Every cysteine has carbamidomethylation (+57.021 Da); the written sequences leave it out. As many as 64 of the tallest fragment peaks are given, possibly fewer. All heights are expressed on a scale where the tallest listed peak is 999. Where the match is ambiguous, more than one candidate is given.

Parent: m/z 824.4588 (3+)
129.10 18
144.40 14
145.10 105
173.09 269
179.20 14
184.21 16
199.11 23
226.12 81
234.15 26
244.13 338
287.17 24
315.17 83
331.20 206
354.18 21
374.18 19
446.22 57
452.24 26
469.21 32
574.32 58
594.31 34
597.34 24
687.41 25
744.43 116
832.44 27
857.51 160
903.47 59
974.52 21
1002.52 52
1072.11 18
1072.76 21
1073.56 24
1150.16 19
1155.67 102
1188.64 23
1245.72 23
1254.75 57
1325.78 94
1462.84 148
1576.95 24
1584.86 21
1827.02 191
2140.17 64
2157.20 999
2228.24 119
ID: TAAAPQQDLLHAVANILGIKDPSK (99%)
Modified residues: none
Elemental formula: C109H183N31O34
Error: +0.1 ppm
Bond coverage: 14 of 23
From protein: Fatty acid synthase (LOC113498344, A0A7E5W0P0)
Position in protein: 2015-2038
Organism: Trichoplusia ni
Interpreted peaks: {"y2": 234.15, "y3": 331.20, "y4": 446.22, "y5": 574.32, "y6": 687.41, "y7": 744.43, "y8": 857.51, "y11": 1155.67, "y12": 1254.75, "y13": 1325.78, "y14": 1462.84, "y20": 2157.20, "y21": 2228.24, "y22^2": 1150.16, "b2": 173.09, "b3": 244.13, "b4": 315.17, "y1-18": 129.10, "y20-17": 2140.17, "b3-18": 226.12, "a2": 145.10, "a4": 287.17, "internal-PQQ": 354.18, "internal-PQQD": 469.21}

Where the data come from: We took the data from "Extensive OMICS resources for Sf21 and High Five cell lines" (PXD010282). Species listed for the study: Spodoptera frugiperda and Trichoplusia ni. Sample details: strain: High Five; material: cells; extract: tryptic peptides, high pH reversed-phase prefractionated; method: MaxQuant Andromeda peak list, HCD FTMS. Peptides were produced with trypsin as the protease. These are deconvoluted peaks, so an ion of higher charge, the precursor included, can appear at its 1+ m/z.